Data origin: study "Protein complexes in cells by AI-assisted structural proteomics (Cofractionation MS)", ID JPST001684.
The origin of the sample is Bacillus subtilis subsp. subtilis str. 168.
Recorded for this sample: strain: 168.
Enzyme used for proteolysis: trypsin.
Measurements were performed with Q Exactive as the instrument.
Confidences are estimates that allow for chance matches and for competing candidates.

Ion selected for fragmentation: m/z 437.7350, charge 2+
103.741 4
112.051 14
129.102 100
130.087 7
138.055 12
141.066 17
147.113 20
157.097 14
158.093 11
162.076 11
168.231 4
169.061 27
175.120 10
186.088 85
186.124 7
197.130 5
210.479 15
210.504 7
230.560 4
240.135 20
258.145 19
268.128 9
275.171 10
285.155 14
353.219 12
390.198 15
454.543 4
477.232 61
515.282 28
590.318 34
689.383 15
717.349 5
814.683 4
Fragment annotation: 129.102 = y1-H2O; 186.088 = b2; 477.232 = y5; 590.318 = y6; 169.061 = b2-NH3; 147.113 = y1; 258.145 = y2-H2O; 390.198 = y4; 689.383 = y7; 285.155 = b3; 158.093 = a2; 268.128 = b3-NH3; 130.087 = y1-NH3
Top hit: ANVLSGGEK
Certainty: 0.99
Modifications: none | Matched intensity: 66% | Bonds covered: 5 of 8 | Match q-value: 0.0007 | Protein match: Uncharacterized ABC transporter ATP-binding protein YkpA (ykpA, O31716) | Residues: 437-445 | Organism: Bacillus subtilis | Stretches of unproven order: A1-N2, G6-E8